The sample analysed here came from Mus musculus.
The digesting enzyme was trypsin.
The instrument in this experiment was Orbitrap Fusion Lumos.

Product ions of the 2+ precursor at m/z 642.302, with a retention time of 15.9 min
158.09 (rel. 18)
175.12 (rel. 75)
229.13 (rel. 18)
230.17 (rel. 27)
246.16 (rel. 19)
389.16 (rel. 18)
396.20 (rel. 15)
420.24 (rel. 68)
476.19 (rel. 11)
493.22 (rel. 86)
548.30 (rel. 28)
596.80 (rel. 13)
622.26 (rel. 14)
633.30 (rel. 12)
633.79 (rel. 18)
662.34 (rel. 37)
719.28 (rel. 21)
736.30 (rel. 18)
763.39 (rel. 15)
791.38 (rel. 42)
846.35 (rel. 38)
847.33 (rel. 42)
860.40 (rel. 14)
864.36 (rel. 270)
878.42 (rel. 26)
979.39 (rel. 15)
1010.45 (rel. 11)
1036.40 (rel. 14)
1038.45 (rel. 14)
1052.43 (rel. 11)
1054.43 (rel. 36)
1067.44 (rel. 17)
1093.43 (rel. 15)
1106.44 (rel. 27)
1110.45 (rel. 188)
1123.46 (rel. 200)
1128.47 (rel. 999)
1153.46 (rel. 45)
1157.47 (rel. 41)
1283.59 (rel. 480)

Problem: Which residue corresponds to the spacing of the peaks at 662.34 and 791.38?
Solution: That is a gap of 129.04, so it matches glutamate (E) (residue mass 129.04).

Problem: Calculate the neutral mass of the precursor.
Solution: The expression (m/z − 1.00728) × 2 evaluates to 1282.589 Da.

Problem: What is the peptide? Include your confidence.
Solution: (tmtpro)-DQNESC(cam)AR - almost certain, 99%

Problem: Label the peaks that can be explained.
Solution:
* 175.12 = y1
* 246.16 = y2
* 493.22 = y4
* 622.26 = y5
* 736.30 = y6
* 864.36 = y7
* 420.24 = b1
* 548.30 = b2
* 662.34 = b3
* 791.38 = b4
* 878.42 = b5
* 1038.45 = b6
* 158.09 = y1-NH3
* 229.13 = y2-NH3
* 389.16 = y3-NH3
* 476.19 = y4-NH3
* 719.28 = y6-NH3
* 846.35 = y7-H2O
* 847.33 = y7-NH3
* 860.40 = b5-H2O
* 763.39 = a4
* 1010.45 = a6
* 633.30 = precursor-H2O++
* 633.79 = precursor-NH3++
* 1283.59 = precursor

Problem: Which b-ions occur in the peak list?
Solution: b1, b2, b3, b4, b5 and b6.

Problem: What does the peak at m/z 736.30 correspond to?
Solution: m/z 736.30, ion y6, the last 6 residues (NESCAR), charge 1+.